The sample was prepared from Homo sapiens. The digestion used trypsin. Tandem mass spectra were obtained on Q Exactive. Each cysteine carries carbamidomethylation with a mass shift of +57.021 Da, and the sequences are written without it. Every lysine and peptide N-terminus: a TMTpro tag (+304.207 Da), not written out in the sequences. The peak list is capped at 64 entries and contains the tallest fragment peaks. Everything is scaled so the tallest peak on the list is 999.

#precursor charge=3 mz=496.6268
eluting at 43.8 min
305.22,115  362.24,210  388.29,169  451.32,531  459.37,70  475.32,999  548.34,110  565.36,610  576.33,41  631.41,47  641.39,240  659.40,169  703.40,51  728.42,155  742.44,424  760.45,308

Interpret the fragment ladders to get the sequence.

The precursor m/z of 496.6268 at charge 3+ translates to a neutral mass of 1486.859 Da.

The y ions, taken from the C-terminus, build up from water plus a proton (19.018):
y1 451.32: +432.30 = K(+304.21)
y2 565.36: +114.04 = N
y3 728.42: +163.06 = Y
Going from the last y ion to the whole peptide (MH+): 759.45 = an unassigned stretch

b series, N-terminal residue first, counted from a proton (1.007):
b1 362.24: +361.23 = G with the terminal +304.21
b2 475.32: +113.08 = L/I
b4 659.40: +184.08 = a gap, perhaps P + S
b5 760.45: +101.05 = T
MH+ - H2O - last b ion: 709.41 = an unassigned stretch

Partial sequence: GL[184.08 Da]TYNK. I and L are not distinguished.

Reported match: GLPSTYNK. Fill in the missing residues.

PS weighs 184.085, for the gap of 184.08.
Total: 1486.864 Da calculated, 1486.859 Da from the precursor.

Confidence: near certain, 99%
Peak labels:
| m/z | ion |
|---|---|
| 451.32 | y1 |
| 565.36 | y2 |
| 728.42 | y3 |
| 362.24 | b1 |
| 475.32 | b2 |
| 659.40 | b4 |
| 760.45 | b5 |
| 548.34 | y2-NH3 |
| 641.39 | b4-H2O |
| 742.44 | b5-H2O |
| 631.41 | a4 |